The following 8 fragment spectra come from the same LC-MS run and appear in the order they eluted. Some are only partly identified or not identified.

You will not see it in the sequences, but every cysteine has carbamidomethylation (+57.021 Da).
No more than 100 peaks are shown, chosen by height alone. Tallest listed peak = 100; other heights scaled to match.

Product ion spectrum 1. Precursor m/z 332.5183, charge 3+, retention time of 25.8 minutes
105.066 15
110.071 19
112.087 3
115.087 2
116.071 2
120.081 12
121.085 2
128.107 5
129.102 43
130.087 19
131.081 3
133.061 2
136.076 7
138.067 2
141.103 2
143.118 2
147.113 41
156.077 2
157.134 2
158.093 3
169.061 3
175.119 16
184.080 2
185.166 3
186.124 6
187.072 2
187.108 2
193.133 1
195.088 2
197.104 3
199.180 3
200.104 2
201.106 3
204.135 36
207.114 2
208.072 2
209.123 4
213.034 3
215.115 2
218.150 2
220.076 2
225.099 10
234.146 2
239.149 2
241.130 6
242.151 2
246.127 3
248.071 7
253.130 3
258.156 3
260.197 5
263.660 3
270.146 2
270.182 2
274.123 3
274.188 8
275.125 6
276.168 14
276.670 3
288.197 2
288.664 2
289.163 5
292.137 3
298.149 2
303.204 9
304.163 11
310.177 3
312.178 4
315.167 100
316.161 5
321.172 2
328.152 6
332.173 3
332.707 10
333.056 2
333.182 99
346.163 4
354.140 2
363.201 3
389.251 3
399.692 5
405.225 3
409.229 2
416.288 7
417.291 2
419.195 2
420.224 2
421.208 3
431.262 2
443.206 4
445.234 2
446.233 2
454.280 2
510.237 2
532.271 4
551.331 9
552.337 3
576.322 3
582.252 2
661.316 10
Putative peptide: HHAVLQYK [50%]
Interpreted peaks: y1 147.113; y2 310.177; b2 275.125; b2 2+ 138.067; b3 346.163; b4 445.234; y1-H2O 129.102; y1-NH3 130.087; y3-H2O 420.224; y3-NH3 421.208; b3-H2O 328.152; Imm-H 110.071; Imm-Y 136.076

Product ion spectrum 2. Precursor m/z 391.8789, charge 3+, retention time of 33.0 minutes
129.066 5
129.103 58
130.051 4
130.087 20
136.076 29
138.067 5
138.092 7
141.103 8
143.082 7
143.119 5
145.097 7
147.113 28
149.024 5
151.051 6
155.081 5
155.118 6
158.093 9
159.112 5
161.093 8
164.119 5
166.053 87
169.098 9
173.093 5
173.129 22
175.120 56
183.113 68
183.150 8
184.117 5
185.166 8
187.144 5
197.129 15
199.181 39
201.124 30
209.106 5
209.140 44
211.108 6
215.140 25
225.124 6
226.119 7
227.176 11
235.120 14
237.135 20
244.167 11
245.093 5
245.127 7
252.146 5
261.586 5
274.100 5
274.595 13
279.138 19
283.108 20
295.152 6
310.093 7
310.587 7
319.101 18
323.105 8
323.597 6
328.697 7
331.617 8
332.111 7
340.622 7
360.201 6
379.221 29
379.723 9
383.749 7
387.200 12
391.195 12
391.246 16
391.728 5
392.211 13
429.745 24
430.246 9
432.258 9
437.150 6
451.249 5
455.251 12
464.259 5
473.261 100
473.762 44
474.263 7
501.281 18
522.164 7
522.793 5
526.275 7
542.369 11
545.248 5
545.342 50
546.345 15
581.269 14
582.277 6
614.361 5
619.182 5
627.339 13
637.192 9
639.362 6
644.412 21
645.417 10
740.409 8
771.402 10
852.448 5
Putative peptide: EVSTTIRPDR [99%]
Mods: none | Formula: C48H84N16O18 | Order not shown by the fragments: I6-R7, P8-D9
Interpreted peaks: y1 175.120; y3 387.200; y5 2+ 328.697; y6 2+ 379.221; y7 2+ 429.745; y8 2+ 473.261; y9 2+ 522.793; y1-NH3 158.093; y4-NH3 526.275; y5-NH3 639.362; y6-NH3 740.409; y8-H2O 2+ 464.259; b2-H2O 211.108; a2 201.124; y6 2+ isotope 379.723; y7 2+ isotope 430.246; y8 2+ isotope 473.762; y8 2+ 2nd isotope 474.263

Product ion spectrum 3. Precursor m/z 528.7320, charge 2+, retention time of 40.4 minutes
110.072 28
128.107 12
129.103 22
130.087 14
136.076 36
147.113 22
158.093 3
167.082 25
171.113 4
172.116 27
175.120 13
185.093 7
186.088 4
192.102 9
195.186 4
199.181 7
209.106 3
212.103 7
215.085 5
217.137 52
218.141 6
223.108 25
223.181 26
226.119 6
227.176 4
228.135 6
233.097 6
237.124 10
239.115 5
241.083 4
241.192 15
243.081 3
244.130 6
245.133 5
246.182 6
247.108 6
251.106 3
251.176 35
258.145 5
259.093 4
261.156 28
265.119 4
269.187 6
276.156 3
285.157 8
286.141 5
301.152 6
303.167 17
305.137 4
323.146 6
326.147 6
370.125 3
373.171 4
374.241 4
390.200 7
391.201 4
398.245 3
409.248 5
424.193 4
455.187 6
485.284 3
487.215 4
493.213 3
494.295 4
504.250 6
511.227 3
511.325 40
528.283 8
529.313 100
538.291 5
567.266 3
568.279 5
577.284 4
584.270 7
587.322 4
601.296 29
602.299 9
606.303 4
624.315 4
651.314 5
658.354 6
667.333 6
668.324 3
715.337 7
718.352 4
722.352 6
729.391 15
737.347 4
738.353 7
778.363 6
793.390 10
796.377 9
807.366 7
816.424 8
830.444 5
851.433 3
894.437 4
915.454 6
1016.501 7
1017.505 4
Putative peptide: EMEEEYVK [90%]
Mods: none | Formula: C45H69N9O18S | Order not shown by the fragments: E1-M2
Interpreted peaks: y1 147.113; y2 246.182; y3 409.248; y4 538.291; y5 667.333; y6 796.377; y1-H2O 129.103; y1-NH3 130.087; y6-H2O 778.363; b2-H2O 243.081; a2 233.097; Imm-Y 136.076
Likely interfering peptide: MINAHTSLNPNNEK, charge 3, m/z 528.26; its peaks: b2 245.133; y2 276.156; y3 390.200; y5 601.296; b6 668.324; y6 715.337; y8 915.454; y9 1016.501

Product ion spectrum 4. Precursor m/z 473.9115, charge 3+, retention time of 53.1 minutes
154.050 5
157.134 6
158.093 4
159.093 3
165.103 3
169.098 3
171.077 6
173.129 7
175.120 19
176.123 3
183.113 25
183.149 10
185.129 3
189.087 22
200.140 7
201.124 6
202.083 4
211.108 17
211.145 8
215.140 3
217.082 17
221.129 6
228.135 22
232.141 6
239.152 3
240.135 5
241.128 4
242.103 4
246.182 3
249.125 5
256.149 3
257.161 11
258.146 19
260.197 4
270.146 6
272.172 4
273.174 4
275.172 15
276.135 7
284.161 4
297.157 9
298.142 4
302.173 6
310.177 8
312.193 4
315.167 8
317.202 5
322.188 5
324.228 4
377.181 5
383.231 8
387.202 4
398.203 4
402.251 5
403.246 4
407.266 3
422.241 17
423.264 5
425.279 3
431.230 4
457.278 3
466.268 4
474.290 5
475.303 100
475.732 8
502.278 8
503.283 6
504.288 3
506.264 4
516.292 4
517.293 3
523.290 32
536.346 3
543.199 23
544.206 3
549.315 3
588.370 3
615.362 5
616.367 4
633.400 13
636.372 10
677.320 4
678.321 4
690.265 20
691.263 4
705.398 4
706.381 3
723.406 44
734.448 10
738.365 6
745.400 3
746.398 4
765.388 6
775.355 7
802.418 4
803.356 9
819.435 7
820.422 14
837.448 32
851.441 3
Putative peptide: TRPFIECNGLGR [65%]
Interpreted peaks: y1 175.120; y2 232.141; y4 402.251; y5 516.292; b4 502.278; b5 615.362; y1-NH3 158.093; b2-NH3 241.128; y1 isotope 176.123; b5 isotope 616.367

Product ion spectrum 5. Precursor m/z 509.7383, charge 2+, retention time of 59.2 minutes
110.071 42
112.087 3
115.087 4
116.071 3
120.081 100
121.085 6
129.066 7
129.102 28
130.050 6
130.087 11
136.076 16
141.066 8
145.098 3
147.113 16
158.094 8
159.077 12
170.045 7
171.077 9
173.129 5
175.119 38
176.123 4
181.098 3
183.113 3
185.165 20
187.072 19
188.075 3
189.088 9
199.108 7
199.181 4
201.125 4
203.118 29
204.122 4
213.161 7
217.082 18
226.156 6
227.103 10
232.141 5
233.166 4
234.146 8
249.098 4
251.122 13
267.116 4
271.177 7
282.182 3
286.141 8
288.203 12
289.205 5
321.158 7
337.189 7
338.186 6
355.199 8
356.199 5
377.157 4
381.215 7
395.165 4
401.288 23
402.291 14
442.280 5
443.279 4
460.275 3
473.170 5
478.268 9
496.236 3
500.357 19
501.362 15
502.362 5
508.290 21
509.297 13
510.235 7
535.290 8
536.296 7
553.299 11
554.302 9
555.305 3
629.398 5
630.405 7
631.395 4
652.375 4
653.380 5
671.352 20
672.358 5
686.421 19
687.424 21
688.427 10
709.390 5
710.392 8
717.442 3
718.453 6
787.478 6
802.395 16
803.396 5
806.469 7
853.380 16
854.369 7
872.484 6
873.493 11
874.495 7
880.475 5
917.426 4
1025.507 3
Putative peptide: TDMYGIYR [90%]
Mods: none | Formula: C45H67N11O14S | Order not shown by the fragments: Y4-I6
Interpreted peaks: y1 175.119; y2 338.186; y5 671.352; y6 802.395; y7 917.426; b2 217.082; y1-NH3 158.094; y2-NH3 321.158; a2 189.088; Imm-R-NH3 112.087; Imm-Y 136.076; y1 isotope 176.123; y5 isotope 672.358; y6 isotope 803.396
Likely interfering peptide: KPEPTVGEGEVLIR, charge 3, m/z 508.62; its peaks: b2 226.156; y2 288.203; b3 355.199; y3 401.288; y4 500.357; b5 553.299; y5 629.398; y6 686.421; b7 709.390; y8 872.484

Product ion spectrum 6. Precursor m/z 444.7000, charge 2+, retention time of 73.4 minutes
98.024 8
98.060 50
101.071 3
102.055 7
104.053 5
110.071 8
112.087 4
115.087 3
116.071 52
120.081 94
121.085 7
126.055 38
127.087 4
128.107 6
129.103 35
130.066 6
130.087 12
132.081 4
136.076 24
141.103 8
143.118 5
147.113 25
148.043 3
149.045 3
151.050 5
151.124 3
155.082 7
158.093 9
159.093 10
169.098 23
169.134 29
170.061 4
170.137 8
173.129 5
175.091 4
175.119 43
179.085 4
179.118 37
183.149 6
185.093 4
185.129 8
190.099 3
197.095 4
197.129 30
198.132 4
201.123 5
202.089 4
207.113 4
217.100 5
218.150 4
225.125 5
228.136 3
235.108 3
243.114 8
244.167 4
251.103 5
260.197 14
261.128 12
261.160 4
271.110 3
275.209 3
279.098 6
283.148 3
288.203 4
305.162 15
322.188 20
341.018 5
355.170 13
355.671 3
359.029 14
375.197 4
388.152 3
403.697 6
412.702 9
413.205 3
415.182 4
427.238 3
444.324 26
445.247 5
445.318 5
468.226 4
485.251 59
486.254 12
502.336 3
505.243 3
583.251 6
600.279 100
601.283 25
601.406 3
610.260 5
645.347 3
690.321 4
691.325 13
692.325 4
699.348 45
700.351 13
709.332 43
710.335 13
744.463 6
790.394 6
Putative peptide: unassigned

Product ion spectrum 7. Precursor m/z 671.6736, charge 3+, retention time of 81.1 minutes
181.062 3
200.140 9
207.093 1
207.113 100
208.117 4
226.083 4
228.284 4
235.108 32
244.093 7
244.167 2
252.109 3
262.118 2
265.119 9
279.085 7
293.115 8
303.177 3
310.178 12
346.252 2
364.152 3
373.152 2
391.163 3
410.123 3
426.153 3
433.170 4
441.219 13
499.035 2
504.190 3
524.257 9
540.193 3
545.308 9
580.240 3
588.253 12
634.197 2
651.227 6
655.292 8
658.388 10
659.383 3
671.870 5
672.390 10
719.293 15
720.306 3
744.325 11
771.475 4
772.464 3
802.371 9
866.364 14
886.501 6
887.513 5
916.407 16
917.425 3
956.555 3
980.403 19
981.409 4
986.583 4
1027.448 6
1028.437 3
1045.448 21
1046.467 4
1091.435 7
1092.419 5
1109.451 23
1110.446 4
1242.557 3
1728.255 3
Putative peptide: LGEHSGYPSAQDIILEGAR [90%]
Mods: none | Formula: C87H137N25O30 | Protein's organism: Bombyx mori | Order not shown by the fragments: L1-S5, G6-Y7, P8-Q11, L15-E16, G17-R19
Interpreted peaks: y3 303.177; y5 545.308; y6 658.388; y7 771.475; y8 886.501; b5 524.257; b7 744.325; b12 1242.557
Likely interfering peptide: AYENFMM(+15.99)MYK, charge 2, m/z 672.28; its peaks: b2 235.108; y2 310.178; b3 364.152; y3 441.219; y4 588.253; y5 719.293; y6 866.364; y7 980.403; y8 1109.451

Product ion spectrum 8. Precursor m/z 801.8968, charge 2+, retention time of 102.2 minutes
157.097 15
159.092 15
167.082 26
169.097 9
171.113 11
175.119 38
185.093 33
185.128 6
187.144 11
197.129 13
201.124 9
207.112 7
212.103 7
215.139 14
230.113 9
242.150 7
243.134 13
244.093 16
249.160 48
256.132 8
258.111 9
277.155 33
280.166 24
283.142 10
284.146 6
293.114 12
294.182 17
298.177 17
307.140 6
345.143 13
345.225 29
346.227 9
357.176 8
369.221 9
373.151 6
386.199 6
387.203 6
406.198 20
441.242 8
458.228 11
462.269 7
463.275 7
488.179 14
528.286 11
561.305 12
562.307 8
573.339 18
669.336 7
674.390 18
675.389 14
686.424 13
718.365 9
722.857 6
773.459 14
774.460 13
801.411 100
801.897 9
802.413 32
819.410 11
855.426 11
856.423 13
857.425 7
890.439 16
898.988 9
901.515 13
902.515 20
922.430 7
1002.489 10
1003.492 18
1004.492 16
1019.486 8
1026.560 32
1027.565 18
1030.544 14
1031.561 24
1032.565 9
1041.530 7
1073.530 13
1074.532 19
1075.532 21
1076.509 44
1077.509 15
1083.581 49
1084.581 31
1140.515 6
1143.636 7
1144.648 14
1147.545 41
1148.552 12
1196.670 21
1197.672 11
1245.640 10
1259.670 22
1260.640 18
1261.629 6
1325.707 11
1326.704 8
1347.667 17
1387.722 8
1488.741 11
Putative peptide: not identified

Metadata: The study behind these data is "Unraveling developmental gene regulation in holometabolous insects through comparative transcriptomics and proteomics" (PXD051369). The sample under study is from Bombyx mori. Sample conditions: material: whole animal; time: pupa, day 3 post-pupation; stage: pupa. The protein sample was treated with trypsin for digestion. Setup: Orbitrap Exploris 480, HCD.